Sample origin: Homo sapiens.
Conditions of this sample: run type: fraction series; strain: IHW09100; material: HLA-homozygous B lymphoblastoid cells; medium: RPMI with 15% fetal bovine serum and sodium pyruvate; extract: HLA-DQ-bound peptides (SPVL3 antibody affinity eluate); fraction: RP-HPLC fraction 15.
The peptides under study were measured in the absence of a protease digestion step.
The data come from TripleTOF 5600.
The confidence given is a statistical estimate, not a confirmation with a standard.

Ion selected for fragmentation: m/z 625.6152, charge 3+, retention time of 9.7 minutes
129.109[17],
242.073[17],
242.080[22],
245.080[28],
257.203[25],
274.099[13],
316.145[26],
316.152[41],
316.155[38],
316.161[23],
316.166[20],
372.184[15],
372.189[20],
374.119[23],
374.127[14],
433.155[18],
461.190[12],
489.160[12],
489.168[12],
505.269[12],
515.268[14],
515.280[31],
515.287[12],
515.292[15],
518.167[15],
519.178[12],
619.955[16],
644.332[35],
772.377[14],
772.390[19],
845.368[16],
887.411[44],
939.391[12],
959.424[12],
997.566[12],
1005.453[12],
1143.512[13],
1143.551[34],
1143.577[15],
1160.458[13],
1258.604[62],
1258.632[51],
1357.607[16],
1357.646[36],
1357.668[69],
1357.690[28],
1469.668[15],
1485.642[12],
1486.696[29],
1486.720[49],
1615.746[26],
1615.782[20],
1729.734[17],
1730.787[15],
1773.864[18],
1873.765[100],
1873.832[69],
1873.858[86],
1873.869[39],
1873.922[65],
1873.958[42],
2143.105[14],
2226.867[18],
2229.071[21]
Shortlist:
- GSDEEVDGKADGAEAKPAE - 99%
Modifications: none; Calculated mass: 1873.8177 Da; Share of listed intensity explained: 30%; Protein's organism: Homo sapiens; Observed mass: 1873.824 Da; Residues the ladder does not order: G1-S2, G8-A10, A15-K16, P17-E19
Fragment assignments:
242.080	b3-H2O
316.152	y3
372.189	internal DGKA
374.119	internal DEE
515.280	y5
518.167	b5
619.955	precursor-NH3+++
644.332	y6
772.390	y8
887.411	y9
1143.577	y12
1160.458	b12
1258.604	y13
1357.668	y14
1469.668	y15-NH3
1486.696	y15
1615.746	y16
1730.787	y17